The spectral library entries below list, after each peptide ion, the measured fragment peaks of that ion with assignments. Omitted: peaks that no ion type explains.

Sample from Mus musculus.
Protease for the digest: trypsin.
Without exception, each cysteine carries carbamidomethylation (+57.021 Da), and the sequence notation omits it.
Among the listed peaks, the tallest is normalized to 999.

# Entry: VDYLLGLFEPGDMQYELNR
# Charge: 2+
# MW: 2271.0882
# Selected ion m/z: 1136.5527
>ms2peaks
120.081 <125> = imm. F
136.076 <442> = imm. Y
175.119 <121> = y1
215.103 <65> = b2
227.176 <47> = internal-LL
249.160 <83> = internal-YL-CO
251.102 <39> = internal-DY-CO
277.118 <38> = internal-FE
277.155 <100> = internal-YL
279.097 <90> = internal-DY
284.196 <67> = internal-LLG
289.163 <53> = y2
378.166 <429> = b3
392.181 <247> = internal-DYL
402.245 <90> = y3
463.258 <93> = a4
491.249 <135> = b4
505.265 <93> = internal-DYLL
531.287 <61> = y4
604.337 <41> = b5
633.360 <45> = a6
661.357 <116> = b6
694.351 <57> = y5
774.441 <56> = b7
953.450 <270> = y7
1068.478 <43> = y8
1205.520 <48> = y10-NH3
1222.551 <999> = y10
1333.595 <56> = y11-H2O
1351.592 <270> = y11
1498.667 <374> = y12
1611.754 <81> = y13
1668.766 <250> = y14
1781.855 <52> = y15
END
Estimated confidence: 99%

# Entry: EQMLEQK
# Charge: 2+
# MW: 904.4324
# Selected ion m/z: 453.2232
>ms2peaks
101.071 <147> = imm. Q
102.055 <422> = a1
104.053 <191> = imm. M
129.102 <999> = y1-H2O
130.086 <240> = y1-NH3
147.113 <387> = y1
240.098 <297> = b2-H2O
241.081 <71> = b2-NH3
257.162 <94> = y2-H2O
258.108 <91> = b2
258.145 <201> = y2-NH3
275.171 <119> = y2
386.203 <211> = y3-H2O
404.215 <100> = y3
517.304 <283> = y4
648.339 <242> = y5
END
Estimated confidence: 99%

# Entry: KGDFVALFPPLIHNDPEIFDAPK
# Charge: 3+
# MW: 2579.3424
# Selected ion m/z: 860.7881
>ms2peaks
110.072 <841> = imm. H
120.081 <858> = imm. F
129.102 <693> = y1-H2O
130.087 <128> = y1-NH3
147.113 <313> = y1
169.097 <123> = b2-NH3
183.149 <124> = internal-PL-CO
211.144 <120> = internal-PL
226.154 <194> = y2-H2O
227.103 <122> = internal-PE
244.165 <999> = y2
251.150 <115> = internal-IH
252.108 <114> = internal-HN
301.151 <225> = b3
308.197 <149> = internal-PPL
315.202 <415> = y3
320.125 <113> = internal-GDF
367.137 <112> = internal-HND
421.279 <130> = internal-PPLI
430.231 <129> = y4
448.219 <125> = b4
488.268 <153> = b9^2
519.294 <251> = a5
547.289 <262> = b5
577.297 <183> = y5
618.325 <239> = b6
641.805 <282> = y11^2
690.378 <113> = y6
703.409 <110> = a7
731.407 <387> = b7
832.946 <110> = b15^2
833.450 <182> = b15^2 iso1
851.943 <879> = y15^2
878.476 <921> = b8
916.475 <744> = y8
925.484 <167> = y16^2
1031.500 <214> = y9
1145.545 <319> = y10
1185.673 <211> = b11
1282.608 <313> = y11
1298.751 <207> = b12
END
Estimated confidence: 99%

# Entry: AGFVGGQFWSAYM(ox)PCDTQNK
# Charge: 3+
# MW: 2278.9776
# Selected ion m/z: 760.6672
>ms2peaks
101.071 <133> = a2
120.081 <999> = imm. F
129.066 <68> = b2
129.102 <318> = y1-H2O
130.086 <69> = y1-NH3
133.043 <77> = imm. C(cam)
136.076 <833> = imm. Y
147.113 <176> = y1
159.092 <171> = imm. W
177.102 <180> = internal-GF-CO
205.097 <186> = internal-GF
243.109 <83> = internal-QN
258.091 <55> = internal-PC
261.156 <78> = y2
276.134 <437> = b3
347.207 <76> = a4
375.203 <54> = b4
431.689 <221> = y7^2
490.263 <114> = y4
605.289 <114> = y5
764.372 <63> = b8
765.323 <82> = y6
862.370 <854> = y7
1009.418 <68> = y8
1108.516 <130> = b11
END
Estimated confidence: 99%

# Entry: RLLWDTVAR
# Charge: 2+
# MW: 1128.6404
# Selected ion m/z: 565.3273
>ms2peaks
112.087 <136> = imm. R-NH3
143.118 <221> = internal-VA-CO
157.109 <184> = y1-H2O
158.092 <161> = y1-NH3
159.092 <82> = imm. W
171.112 <102> = internal-VA
173.128 <151> = internal-TV-CO
175.119 <836> = y1
201.123 <235> = internal-TV
229.129 <153> = y2-NH3
253.166 <101> = b2-NH3
383.276 <197> = b3
446.272 <844> = y4
556.814 <999> = precursor-NH3^2
561.300 <97> = y5
569.359 <71> = b4
667.360 <143> = b5-NH3
684.383 <731> = b5
747.376 <159> = y6
767.414 <65> = b6-H2O
768.411 <71> = b6-NH3
785.428 <241> = b6
856.500 <94> = a7
860.462 <256> = y7
884.498 <177> = b7
927.542 <181> = a8
955.541 <208> = b8
973.546 <281> = y8
END
Estimated confidence: 99%